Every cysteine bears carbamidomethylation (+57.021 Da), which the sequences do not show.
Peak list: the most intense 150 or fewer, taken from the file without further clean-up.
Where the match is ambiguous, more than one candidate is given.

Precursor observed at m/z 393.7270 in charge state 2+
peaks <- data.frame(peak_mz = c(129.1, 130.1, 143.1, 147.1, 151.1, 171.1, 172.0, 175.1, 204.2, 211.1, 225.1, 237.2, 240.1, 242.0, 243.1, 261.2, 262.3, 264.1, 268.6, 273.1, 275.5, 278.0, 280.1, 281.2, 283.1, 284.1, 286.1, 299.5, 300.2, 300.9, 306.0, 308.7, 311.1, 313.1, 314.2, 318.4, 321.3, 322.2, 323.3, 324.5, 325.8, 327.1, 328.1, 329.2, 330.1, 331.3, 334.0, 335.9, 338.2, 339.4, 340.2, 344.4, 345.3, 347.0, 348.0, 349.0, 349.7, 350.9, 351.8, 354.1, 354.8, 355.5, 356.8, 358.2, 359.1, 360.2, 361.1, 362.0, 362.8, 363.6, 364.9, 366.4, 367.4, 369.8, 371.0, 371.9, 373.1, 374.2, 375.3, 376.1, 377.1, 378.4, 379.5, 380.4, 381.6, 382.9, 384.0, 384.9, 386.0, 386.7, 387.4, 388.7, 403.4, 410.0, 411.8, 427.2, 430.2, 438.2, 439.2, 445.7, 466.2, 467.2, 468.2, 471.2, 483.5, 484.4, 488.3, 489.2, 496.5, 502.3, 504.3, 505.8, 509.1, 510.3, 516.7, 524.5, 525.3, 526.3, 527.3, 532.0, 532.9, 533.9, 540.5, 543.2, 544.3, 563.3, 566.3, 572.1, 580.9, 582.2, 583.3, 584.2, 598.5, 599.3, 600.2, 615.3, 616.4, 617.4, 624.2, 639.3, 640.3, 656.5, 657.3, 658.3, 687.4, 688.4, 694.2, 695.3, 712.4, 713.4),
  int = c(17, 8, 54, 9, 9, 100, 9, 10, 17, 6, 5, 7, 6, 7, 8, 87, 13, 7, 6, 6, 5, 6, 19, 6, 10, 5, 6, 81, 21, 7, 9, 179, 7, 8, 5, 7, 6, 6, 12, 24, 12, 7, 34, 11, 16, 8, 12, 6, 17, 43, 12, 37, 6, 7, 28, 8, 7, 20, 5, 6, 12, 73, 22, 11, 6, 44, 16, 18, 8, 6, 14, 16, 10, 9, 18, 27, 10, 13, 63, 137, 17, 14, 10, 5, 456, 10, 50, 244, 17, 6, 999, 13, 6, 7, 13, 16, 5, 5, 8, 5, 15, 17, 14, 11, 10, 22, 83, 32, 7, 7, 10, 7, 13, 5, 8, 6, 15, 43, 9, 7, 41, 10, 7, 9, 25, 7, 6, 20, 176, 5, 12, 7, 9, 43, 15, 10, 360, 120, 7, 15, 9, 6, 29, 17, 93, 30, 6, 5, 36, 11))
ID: VAQLAER
Confidence in the match: good
Not ruled out: -
Modified residues: none
Chemical formula: C33H59N11O11
Theoretical neutral mass: 785.4396 Da
Precursor error: -0.1 ppm
Matched intensity: 29%
Backbone bonds with an ion: 4 of 6
Precursor neutral mass: 785.439 Da
Order taken from the database: A5-R7
Peak annotations:
- 616.4: y5
- 384.9: prec-18^2
- 308.7: y5^2
- 617.4: y5 M+1
- 171.1: b2
- 687.4: y6
- 488.3: y4
- 375.3: y3
- 143.1: a2
- 599.3: y5-17
- 344.4: y6^2
- 489.2: y4 M+1
- 688.4: y6 M+1
- 600.2: y5-17 M+1

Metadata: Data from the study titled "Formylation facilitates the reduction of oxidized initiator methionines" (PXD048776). organism=Escherichia coli. The study asks how formylation or acetylation of initiator methionines affects their oxidation and their enzymatic reduction by methionine sulfoxide reductases. These two runs appear to be in vitro assays of a formylated MobB N-terminal substrate reduced by MsrA or by MsrB. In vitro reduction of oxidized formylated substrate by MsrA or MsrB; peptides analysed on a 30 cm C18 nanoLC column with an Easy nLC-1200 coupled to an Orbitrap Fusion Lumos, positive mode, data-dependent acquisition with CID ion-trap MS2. Experimental condition: method: C18 nanoLC, Orbitrap Fusion Lumos, positive mode, DDA CID. The protease here was trypsin. Precursor fragmentation: CID. Expect fragment mass errors of up to 0.5 m/z.